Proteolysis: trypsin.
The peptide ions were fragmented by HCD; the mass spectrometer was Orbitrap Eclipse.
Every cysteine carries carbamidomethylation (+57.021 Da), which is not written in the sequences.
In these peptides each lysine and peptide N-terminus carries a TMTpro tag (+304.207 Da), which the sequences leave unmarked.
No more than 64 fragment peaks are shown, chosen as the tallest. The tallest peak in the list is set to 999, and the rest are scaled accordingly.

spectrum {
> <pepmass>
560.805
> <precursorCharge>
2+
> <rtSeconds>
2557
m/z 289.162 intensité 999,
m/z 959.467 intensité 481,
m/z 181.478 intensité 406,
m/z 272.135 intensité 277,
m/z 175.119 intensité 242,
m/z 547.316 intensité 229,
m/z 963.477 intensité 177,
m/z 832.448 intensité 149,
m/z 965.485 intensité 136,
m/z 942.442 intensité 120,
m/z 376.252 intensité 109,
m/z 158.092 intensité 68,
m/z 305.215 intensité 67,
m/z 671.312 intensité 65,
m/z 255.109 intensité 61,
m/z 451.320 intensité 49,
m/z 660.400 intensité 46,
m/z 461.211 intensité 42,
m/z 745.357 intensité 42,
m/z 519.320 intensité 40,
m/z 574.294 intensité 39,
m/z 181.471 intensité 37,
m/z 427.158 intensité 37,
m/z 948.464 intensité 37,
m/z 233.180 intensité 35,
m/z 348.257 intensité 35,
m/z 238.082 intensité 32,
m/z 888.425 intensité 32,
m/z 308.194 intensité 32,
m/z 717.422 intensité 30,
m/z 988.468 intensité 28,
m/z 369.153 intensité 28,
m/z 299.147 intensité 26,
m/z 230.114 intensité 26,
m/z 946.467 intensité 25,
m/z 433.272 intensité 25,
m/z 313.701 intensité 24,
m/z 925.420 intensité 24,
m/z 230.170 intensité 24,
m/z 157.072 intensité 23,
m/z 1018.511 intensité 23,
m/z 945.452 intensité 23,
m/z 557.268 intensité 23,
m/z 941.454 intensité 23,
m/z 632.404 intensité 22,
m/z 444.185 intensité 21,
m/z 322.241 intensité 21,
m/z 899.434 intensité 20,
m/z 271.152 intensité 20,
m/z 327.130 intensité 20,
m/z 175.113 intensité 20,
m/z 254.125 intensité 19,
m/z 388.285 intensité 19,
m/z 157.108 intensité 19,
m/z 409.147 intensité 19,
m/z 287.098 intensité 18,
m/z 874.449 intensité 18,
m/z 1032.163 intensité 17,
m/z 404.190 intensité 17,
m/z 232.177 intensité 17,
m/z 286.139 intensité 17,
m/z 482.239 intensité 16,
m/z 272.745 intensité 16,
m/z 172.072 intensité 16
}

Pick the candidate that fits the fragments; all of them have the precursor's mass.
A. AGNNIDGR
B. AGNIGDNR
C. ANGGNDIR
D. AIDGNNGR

It is B, AGNIGDNR. The b and y ions that match come to 6 for A, 12 for B, 5 for C and 3 for D.

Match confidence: almost certain, 99%
Fragment matches:
y2: 289.162
y2-NH3: 272.135
y1: 175.119
b3: 547.316
b6: 832.448
b1: 376.252
y1-NH3: 158.092
tag ion: 305.215
y6-NH3: 671.312
b4: 660.400
y4: 461.211
y7: 745.357
a3: 519.320
y5: 574.294
a1: 348.257
b5: 717.422
b2: 433.272
y5-NH3: 557.268
a4: 632.404
y4-NH3: 444.185
y2-H2O: 271.152
y1-H2O: 157.108
int(GDN): 287.098
y3: 404.190
int(IGD): 286.139
int(GN): 172.072